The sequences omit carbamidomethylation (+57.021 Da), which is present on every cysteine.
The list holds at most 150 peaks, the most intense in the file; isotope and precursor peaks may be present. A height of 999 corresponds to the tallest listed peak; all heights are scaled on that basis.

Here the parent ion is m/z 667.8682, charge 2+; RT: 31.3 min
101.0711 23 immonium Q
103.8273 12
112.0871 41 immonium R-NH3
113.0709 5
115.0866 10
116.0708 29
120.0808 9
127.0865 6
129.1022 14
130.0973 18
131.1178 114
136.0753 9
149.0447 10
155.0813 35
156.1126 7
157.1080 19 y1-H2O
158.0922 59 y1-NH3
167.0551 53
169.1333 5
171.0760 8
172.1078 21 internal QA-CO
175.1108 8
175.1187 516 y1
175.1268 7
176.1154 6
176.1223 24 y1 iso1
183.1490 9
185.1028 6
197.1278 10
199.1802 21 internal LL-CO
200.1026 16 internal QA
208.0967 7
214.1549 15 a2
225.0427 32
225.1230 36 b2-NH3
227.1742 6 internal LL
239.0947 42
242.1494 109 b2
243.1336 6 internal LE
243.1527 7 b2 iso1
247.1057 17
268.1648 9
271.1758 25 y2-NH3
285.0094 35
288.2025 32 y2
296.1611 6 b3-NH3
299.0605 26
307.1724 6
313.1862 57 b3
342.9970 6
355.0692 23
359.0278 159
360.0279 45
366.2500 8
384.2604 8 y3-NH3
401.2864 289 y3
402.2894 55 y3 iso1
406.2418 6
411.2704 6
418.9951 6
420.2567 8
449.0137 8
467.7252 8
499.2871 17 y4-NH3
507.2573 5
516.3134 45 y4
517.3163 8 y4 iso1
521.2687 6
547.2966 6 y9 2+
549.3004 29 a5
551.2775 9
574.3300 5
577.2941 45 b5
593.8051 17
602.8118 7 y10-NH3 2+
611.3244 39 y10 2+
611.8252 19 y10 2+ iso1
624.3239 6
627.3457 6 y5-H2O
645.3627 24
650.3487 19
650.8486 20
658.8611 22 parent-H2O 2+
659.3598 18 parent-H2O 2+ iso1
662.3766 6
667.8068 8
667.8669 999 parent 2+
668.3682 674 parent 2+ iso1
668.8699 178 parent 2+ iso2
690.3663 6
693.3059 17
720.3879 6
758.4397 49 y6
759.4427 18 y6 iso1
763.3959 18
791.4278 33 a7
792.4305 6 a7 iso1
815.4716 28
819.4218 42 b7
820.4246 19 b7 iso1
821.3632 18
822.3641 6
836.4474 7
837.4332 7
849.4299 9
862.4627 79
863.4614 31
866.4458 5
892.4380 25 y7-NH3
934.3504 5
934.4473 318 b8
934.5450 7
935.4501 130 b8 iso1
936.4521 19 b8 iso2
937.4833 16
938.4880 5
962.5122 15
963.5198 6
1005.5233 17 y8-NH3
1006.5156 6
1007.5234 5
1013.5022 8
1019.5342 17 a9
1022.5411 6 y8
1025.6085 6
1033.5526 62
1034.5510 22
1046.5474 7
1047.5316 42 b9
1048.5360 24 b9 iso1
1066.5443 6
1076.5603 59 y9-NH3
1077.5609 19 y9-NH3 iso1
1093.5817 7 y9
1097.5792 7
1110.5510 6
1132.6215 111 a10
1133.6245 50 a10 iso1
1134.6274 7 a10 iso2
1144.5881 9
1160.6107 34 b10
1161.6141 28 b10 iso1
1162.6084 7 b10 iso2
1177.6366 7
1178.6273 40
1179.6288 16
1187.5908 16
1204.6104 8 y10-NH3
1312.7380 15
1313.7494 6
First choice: IQAIELEDLLR plus a sodium ion in place of a proton (+21.982 Da), site not determined, probability 90%
Precursor neutral mass: 1333.722 Da

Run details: The sample comes from Homo sapiens. Sample details: material: Dupuytren's nodule explant tissue; clinical group: Dupuytren's disease. The protease used was trypsin. The spectra were recorded on Q Exactive.